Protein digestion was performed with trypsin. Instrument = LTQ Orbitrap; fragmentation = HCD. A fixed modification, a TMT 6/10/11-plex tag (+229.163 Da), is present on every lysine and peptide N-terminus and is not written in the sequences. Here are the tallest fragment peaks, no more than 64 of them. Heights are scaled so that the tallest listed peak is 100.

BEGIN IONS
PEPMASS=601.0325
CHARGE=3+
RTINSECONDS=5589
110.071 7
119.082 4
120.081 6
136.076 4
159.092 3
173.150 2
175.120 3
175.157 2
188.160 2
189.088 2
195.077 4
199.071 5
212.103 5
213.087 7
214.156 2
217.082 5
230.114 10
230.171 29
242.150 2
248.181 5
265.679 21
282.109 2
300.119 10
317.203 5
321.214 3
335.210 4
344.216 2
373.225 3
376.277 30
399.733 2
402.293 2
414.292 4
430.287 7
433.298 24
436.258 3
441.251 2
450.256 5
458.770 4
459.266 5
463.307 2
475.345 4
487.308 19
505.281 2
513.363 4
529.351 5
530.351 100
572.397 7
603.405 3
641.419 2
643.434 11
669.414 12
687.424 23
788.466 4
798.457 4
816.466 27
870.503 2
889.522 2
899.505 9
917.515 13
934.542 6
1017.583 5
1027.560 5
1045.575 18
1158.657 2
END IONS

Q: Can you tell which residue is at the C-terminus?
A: K, that is, lysine.

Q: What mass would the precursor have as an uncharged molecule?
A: 1800.076 Da = 3 × (m/z − 1.00728).

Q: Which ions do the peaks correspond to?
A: 376.277: y1; 433.298: y2; 530.351: y3; 265.679: y3^2+; 643.434: y4; 317.203: b1; 430.287: b2; 487.308: b3; 687.424: b5; 816.466: b6; 917.515: b7; 1045.575: b8; 1158.657: b9; 669.414: b5-H2O; 798.457: b6-H2O; 899.505: b7-H2O; 1027.560: b8-H2O; 402.293: a2; 889.522: a7; 1017.583: a8; 189.088: int SE-CO; 199.071: int SE-H2O; 212.103: int TQ-H2O; 214.156: int QI-CO; 217.082: int SE; 230.114: int TQ; 242.150: int QI; 230.171: cleaved tag

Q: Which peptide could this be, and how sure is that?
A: SLGLSETQIIPGK
Confidence in the match: 99%